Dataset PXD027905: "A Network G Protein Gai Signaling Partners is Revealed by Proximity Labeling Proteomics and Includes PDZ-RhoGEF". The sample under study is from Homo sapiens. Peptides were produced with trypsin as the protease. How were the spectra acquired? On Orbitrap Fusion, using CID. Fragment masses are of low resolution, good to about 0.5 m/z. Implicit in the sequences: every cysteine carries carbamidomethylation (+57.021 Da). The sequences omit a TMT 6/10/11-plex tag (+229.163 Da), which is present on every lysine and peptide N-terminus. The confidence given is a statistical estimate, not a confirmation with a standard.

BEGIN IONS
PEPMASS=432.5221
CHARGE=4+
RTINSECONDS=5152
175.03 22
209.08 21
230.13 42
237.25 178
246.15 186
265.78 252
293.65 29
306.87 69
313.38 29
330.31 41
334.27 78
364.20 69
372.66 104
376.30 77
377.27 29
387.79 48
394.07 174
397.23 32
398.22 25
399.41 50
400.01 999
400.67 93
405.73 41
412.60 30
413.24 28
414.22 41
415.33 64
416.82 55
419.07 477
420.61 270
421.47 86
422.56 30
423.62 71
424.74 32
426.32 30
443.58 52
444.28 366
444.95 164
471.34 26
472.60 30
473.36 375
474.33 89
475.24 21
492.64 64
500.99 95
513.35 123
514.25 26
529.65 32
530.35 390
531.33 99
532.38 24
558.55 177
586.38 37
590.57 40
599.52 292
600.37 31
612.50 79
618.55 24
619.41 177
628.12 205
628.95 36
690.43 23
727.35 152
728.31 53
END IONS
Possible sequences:
1. APDVDIKGPK (40%)
2. GPEVDIKGPK (25%)
3. GPEVDLKGPK (25%)
Precursor neutral mass: 1726.059 Da
Peak identities under the best match: y3 = 530.35; y2 = 473.36; y8(3+) or y4(2+) = 444.28; b7(2+) = 599.52; y3(2+) = 265.78; b8(2+) = 628.12; y2(2+) = 237.25; y6(2+) = 558.55; b5 = 727.35; b3 = 513.35; y6(3+) = 372.66; y3+i = 531.33; y5(2+) = 500.99; y2+i = 474.33; y1 = 376.30; b5+i = 728.31; b3+i = 514.25